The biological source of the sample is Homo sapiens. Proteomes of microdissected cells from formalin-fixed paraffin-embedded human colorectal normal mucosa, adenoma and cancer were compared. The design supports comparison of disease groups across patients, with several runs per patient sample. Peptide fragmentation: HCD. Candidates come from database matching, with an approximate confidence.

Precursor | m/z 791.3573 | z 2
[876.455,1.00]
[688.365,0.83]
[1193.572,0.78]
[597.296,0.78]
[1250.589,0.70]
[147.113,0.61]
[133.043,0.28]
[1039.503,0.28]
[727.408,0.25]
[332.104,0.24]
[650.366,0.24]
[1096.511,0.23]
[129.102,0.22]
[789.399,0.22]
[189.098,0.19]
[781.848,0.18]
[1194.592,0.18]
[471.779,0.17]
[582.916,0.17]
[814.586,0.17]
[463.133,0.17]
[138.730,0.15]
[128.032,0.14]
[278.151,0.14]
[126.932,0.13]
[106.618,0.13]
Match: GNC[+57.0215]GPGYSTPLEAMK
Estimated probability: 99%
Chemical formula: C66H104N18O23S2
Calculated mass: 1580.6963 Da
Error: +2.4 ppm
Backbone bonds with an ion: 9 of 14
Organism: Homo sapiens
Assigned peaks: y1-18 at 129.10; imm C(cam) at 133.04; y1 at 147.11; y2 at 278.15; b3 at 332.10; y11^2 at 597.30; y6 at 688.37; y7 at 789.40; y8 at 876.46; y9 at 1039.50; y10 at 1096.51; y11 at 1193.57; y12 at 1250.59